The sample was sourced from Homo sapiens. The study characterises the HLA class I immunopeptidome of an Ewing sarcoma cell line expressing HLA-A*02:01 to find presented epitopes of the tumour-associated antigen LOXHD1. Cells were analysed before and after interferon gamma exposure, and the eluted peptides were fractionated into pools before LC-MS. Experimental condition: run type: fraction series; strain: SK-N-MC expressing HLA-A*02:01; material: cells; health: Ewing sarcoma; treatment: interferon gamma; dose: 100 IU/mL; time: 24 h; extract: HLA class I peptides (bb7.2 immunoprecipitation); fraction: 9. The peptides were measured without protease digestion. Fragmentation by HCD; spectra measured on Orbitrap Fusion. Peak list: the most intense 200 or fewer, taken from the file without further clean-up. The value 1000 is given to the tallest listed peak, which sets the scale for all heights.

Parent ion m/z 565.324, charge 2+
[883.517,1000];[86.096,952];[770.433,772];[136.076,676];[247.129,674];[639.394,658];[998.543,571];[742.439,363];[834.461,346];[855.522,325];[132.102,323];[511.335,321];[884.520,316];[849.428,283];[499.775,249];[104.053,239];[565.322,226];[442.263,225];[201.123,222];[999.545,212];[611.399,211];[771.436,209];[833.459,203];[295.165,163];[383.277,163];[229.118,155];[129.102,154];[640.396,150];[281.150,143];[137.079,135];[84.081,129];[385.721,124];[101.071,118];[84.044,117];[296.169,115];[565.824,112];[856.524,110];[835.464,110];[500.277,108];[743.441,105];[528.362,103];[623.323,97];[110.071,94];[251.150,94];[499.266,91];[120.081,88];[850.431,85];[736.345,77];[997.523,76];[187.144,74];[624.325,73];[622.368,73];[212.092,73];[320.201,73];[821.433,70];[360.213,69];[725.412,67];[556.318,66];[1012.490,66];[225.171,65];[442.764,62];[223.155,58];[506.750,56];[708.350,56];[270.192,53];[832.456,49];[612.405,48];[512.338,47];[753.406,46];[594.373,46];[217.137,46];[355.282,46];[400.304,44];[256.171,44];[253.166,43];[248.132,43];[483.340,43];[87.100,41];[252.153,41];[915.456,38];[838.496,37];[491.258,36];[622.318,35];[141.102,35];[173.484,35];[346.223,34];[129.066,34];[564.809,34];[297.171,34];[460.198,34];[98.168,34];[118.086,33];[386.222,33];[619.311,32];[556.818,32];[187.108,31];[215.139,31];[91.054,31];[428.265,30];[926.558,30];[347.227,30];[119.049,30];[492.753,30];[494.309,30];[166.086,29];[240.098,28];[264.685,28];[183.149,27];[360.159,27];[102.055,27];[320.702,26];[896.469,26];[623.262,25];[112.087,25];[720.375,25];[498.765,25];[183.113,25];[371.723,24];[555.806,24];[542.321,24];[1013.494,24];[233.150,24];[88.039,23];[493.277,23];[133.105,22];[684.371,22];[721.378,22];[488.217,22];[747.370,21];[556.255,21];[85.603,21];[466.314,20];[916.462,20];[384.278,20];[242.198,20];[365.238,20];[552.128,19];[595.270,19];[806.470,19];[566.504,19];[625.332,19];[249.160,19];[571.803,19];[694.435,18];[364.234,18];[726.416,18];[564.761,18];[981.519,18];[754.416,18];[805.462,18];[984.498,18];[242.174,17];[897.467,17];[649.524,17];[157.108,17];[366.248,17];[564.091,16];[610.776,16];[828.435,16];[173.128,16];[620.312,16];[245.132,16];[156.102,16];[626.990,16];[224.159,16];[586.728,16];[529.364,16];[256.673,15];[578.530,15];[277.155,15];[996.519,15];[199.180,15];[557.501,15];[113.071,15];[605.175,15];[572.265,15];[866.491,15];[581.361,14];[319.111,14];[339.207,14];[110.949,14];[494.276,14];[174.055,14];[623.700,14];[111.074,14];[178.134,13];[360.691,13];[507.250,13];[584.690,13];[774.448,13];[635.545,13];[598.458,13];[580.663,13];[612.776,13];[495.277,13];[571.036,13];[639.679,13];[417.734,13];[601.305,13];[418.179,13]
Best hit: RLLQQMIDI (confidence 99%)
Modified residues: none | Explained intensity: 62% | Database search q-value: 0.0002
Fragment annotation: b7 (883.517), imm L/I (86.096), b6 (770.433), y2 (247.129), b5 (639.394), b8 (998.543), a6 (742.439), a7 (855.522), y1 (132.102), b4 (511.335), b7 M+1 (884.520), b8(2+) (499.775), imm M (104.053), precursor(2+) (565.322), b7(2+) (442.263), b8 M+1 (999.545), a5 (611.399), b6 M+1 (771.436), b3 (383.277), y2-H2O (229.118), b5 M+1 (640.396), b6(2+) (385.721), imm Q (101.071), imm Q-NH3 (84.044), precursor(2+) M+1 (565.824), a7 M+1 (856.524), b8(2+) M+1 (500.277), a6 M+1 (743.441), b5-NH3 (622.368), b5(2+) (320.201), y3 (360.213), precursor-H2O(2+) (556.318), b7(2+) M+1 (442.764), b2 (270.192), a5 M+1 (612.405), b4 M+1 (512.338), b6-NH3 (753.406), MI-CO internal (217.137), a3 (355.282), b4(2+) (256.171), b2-NH3 (253.166), y2 M+1 (248.132), a4 (483.340), imm L/I M+1 (87.100), y4 (491.258), b6(2+) M+1 (386.222), y5 (619.311), precursor-H2O(2+) M+1 (556.818), b4-NH3 (494.309), MID internal (360.159), b5(2+) M+1 (320.702), imm R-NH3 (112.087), imm D (88.039), y1 M+1 (133.105), QMID internal (488.217), y6 (747.370), b3 M+1 (384.278), a2 (242.198), b8-NH3 (981.519), b6-NH3 M+1 (754.416), b3-NH3 (366.248), y5 M+1 (620.312), MI internal (245.132), b4(2+) M+1 (256.673), b7-NH3 (866.491), y5-H2O (601.305)
Probably co-isolated: HLLEEPIYL (2+), giving b2 (251.150), y2 (295.165), b3 (364.234), b4 (493.277), b5 (622.318), b7 (832.456)